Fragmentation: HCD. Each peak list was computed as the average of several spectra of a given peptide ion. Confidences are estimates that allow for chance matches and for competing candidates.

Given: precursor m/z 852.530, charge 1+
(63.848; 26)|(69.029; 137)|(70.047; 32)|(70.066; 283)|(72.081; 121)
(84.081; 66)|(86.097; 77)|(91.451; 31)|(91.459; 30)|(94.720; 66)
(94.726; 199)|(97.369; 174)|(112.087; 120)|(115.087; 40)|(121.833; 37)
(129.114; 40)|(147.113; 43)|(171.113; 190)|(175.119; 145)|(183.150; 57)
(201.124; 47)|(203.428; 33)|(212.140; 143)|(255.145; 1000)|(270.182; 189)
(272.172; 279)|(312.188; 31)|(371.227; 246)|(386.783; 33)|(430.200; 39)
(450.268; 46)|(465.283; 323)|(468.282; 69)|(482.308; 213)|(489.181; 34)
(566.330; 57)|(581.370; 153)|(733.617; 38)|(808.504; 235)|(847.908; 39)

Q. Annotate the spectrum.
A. 70.066: Imm-P, 72.081: Imm-V, 86.097: Imm-L/I, 112.087: Imm-R-NH3, 129.114: Imm-R, 171.113: b2, 175.119: y1, 201.124: VT internal, 270.182: b3, 272.172: y2, 312.188: TPL internal, 371.227: b4, 450.268: b5-H2O, 465.283: y4-NH3, 468.282: b5, 482.308: y4, 566.330: y5-NH3, 581.370: b6

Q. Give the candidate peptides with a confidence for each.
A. AVVTPLPR
Match probability: 99%

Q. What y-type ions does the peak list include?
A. y1, y2 and y4.